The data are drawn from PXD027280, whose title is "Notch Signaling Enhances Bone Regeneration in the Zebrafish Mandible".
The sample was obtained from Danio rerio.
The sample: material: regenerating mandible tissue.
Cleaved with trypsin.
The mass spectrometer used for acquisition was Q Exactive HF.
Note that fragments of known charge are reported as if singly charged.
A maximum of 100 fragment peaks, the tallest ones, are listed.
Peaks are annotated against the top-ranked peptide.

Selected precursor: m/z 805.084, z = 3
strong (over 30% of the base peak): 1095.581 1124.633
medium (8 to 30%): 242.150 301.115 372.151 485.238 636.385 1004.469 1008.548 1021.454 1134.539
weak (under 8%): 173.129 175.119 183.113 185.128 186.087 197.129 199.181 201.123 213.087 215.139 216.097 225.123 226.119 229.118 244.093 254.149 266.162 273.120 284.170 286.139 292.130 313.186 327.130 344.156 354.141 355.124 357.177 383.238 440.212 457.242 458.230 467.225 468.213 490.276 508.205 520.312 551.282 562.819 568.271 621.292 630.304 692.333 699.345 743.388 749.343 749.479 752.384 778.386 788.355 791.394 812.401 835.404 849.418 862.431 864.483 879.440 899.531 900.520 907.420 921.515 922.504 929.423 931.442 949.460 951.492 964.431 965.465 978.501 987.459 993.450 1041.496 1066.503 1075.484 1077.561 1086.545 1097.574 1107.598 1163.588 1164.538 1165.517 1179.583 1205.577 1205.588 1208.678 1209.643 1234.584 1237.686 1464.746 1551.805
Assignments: 225.123 [b2-NH3] | 242.150 [b2] | 254.149 [internal-PGV] | 266.162 [y2-H2O] | 273.120 [internal-SAN] | 284.170 [y2] | 286.139 [internal-GDL] | 344.156 [internal-SANA] | 357.177 [b3] | 383.238 [y3] | 440.212 [b4-H2O] | 458.230 [b4] | 490.276 [internal-PGVVH] | 508.205 [internal-QDTY] | 621.292 [b5] | 636.385 [y6] | 749.343 [b6] | 749.479 [y7] | 862.431 [b7] | 864.483 [y8] | 921.515 [y9] | 931.442 [b8-H2O] | 949.460 [b8] | 978.501 [y19++] | 1008.548 [y10] | 1077.561 [y11-H2O] | 1086.545 [y21++] | 1095.581 [y11] | 1134.539 [b10] | 1205.577 [b11] | 1208.678 [y12] | 1551.805 [y16]
Proposed peptide: LQDTYQLSANAISSGDLPGVVHK
How sure: 0.99
Other candidates: nothing close
Elemental formula: C105H169N29O36
Monoisotopic mass: 2412.2285 Da
Matched intensity: 34%
Bond coverage: 17 of 22
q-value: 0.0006
Source protein: procollagen-proline 4-dioxygenase (p4ha1b, A0AB32TAB6)
Location: 137-159
Residues whose order the peaks leave open: L1-Q2, A9-N10, P18-V20, H22-K23